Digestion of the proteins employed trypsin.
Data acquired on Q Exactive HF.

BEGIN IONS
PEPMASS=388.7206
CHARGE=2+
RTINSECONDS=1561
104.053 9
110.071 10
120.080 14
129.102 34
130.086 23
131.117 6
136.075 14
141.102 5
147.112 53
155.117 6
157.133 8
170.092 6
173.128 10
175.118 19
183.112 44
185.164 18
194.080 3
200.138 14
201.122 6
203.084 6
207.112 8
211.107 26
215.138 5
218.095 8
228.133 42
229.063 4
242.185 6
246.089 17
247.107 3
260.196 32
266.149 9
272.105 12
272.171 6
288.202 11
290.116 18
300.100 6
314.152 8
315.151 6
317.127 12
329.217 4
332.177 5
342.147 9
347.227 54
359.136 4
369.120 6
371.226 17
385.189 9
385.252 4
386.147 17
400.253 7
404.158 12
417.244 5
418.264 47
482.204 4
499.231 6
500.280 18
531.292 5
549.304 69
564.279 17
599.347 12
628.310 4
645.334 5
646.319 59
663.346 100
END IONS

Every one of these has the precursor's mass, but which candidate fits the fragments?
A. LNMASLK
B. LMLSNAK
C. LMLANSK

Choice A (LNMASLK). The b and y ions that match come to 8 for A, 3 for B and 3 for C.

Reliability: confident, 99%
Annotation:
mz,ion
147.11,y(1)
260.20,y(2)
347.23,y(3)
418.26,y(4)
549.30,y(5)
663.35,y(6)
332.18,y(6) 2+
228.13,b(2)
129.10,y(1)-H2O
130.09,y(1)-NH3
242.19,y(2)-H2O
329.22,y(3)-H2O
400.25,y(4)-H2O
201.12,y(4)-NH3 2+
531.29,y(5)-H2O
266.15,y(5)-H2O 2+
645.33,y(6)-H2O
646.32,y(6)-NH3
211.11,b(2)-NH3
342.15,b(3)-NH3
499.23,b(5)-H2O
200.14,a(2)
203.08,internal MA
218.10,internal NM-CO
246.09,internal NM
272.11,internal MAS-H2O
290.12,internal MAS
317.13,internal NMA
404.16,internal NMAS
104.05,M immonium